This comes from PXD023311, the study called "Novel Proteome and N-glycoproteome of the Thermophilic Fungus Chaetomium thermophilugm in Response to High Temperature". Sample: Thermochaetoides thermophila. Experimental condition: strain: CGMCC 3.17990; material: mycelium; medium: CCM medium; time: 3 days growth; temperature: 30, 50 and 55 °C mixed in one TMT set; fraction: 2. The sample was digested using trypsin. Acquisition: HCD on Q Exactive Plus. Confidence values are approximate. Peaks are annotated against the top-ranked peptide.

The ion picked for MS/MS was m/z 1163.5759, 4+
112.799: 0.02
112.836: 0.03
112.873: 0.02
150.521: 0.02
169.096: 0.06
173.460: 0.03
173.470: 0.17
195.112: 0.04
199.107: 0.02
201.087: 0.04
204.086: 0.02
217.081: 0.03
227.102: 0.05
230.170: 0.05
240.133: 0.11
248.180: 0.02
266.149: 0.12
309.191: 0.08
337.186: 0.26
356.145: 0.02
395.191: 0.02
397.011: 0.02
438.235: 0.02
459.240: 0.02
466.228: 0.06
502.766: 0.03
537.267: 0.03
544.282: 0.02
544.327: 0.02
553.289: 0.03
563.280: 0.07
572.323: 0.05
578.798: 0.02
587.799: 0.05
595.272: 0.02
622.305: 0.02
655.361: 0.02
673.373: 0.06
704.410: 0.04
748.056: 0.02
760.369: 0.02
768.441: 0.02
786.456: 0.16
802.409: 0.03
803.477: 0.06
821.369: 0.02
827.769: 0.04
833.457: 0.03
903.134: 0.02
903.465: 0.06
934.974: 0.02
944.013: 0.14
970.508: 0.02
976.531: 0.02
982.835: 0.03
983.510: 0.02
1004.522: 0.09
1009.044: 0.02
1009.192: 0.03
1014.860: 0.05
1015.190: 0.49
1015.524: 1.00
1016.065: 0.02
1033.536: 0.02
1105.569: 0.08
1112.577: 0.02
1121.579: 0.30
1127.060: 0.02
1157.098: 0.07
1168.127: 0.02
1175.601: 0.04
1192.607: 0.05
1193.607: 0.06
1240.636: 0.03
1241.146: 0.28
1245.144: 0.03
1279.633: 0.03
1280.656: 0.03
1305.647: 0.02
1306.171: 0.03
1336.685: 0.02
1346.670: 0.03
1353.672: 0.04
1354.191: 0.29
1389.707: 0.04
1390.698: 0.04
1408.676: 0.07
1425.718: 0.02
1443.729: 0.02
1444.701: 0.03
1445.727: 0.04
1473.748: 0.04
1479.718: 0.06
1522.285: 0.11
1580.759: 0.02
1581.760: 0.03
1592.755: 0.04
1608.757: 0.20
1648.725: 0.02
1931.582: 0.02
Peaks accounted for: 704.410 y4+ | 833.457 y5+ | 1033.536 y7+ | 1175.601 y9+ | 944.013 y13++ | 1121.579 y16++ | 748.056 y16+++ | 1157.098 y17++ | 1241.146 y19++ | 827.769 y19+++ | 1354.191 y21++ | 903.134 y21+++ | 1389.707 y22++ | 1473.748 y24++ | 982.835 y24+++ | 1522.285 y25++ | 1015.190 y25+++ | 459.240 b2+ | 572.323 b3+ | 673.373 b4+ | 786.456 b5+ | 1004.522 b6+ | 1105.569 b7+ | 1192.607 b8+ | 1279.633 b9+ | 1408.676 b10+ | 1479.718 b11+ | 1608.757 b12+ | 201.087 y2-H2O+ | 1015.524 y7-H2O+ | 544.282 y8-NH3++ | 1112.577 y16-H2O++ | 655.361 b4-H2O+ | 768.441 b5-H2O+ | 544.327 a3+ | 976.531 a6+ | 1580.759 a12+ | 169.096 int(PA) | 195.112 int(PP) | 199.107 int(EP-CO) | 217.081 int(SE) | 227.102 int(EP) | 240.133 int(PAA) | 266.149 int(PPA) | 337.186 int(PPAA) | 356.145 int(PEE) | 395.191 int(AEPP) | 466.228 int(PAAPE) | 563.280 int(PPAAPE) | 595.272 int(PAAPEE) | 230.170 intact tag | 903.465 y21+++ isotope | 1193.607 b8+ isotope | 1581.760 a12+ isotope
First choice: [TMT6plex]-DNLTLW[Dioxidation]TSSEAEPPAAPEPAAPEEPK[TMT6plex]QEAAAEEQK[TMT6plex]AE
Confidence in the match: fairly confident
Not ruled out: none
Modifications: a TMT 6/10/11-plex tag on the N-terminus, dioxidation on W6, a TMT 6/10/11-plex tag on K26 and a TMT 6/10/11-plex tag on K35; Monoisotopic mass: 4650.3069 Da; Intensity explained: 78%; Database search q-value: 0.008; Protein: Putative 14-3-3 protein (CTHT_0054410, G0SBQ5); Residues: 204-240; Taxon: Chaetomium thermophilum; Observed mass: 4650.274 Da